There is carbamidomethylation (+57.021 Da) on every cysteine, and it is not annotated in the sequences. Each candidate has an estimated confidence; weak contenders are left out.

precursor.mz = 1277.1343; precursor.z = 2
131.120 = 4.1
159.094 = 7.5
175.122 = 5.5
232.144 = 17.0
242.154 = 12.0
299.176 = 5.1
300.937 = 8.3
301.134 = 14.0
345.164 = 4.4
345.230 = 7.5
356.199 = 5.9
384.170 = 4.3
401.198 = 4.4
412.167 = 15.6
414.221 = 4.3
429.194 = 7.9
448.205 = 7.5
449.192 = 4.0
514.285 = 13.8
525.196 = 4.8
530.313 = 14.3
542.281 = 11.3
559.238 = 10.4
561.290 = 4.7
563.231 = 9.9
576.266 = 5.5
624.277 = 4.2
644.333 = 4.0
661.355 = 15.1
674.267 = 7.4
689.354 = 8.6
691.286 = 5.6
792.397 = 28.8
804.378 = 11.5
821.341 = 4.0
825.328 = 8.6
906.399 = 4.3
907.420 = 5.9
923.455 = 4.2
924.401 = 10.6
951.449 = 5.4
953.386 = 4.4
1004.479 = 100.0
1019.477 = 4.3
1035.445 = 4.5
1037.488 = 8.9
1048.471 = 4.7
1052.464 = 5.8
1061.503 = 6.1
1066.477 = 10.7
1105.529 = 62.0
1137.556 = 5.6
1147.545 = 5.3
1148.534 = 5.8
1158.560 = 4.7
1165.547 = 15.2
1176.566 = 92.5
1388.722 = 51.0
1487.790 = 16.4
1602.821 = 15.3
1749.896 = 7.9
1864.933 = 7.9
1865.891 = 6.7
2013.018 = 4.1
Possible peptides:
- IQGGWFDFDVIVATPDMMGQIGR - 99%
Theoretical neutral mass: 2552.2192 Da
Error: +13.6 ppm
Backbone bonds with an ion: 19 of 22
Species: Brochothrix thermosphacta
Order not shown by the fragments: I1-Q2, I11-V12, G19-Q20
Annotated peaks: 1004.479 is y(9); 1176.566 is y(11); 1105.529 is y(10); 1388.722 is y(13); 792.397 is y(7); 232.144 is y(2); 1487.790 is y(14); 1602.821 is y(15); 1165.547 is b(10); 661.355 is y(6); 530.313 is y(5); 301.134 is int GGW; 514.285 is a(5); 242.154 is b(2); 804.378 is b(7); 542.281 is b(5); 1066.477 is b(9); 689.354 is b(6); 429.194 is int QGGW; 1864.933 is y(17); 1749.896 is y(16); 345.230 is y(3); 448.205 is int GGWF; 159.094 is W immonium; 907.420 is y(8); 356.199 is b(4); 1137.556 is a(10); 175.122 is y(1); 951.449 is b(8); 1147.545 is b(10)-18; 299.176 is b(3); 1048.471 is b(9)-18; 1158.560 is y(11)-18; 923.455 is a(8); 449.192 is int WFD; 644.333 is y(6)-17

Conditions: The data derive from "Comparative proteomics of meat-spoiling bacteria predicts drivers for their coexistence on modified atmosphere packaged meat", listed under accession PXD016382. Sample conditions: material: bacterial cells; medium: meat simulation medium; time: exponential growth phase. The protease here was trypsin. Instrument used: Q Exactive HF-X. Fragmentation used: HCD.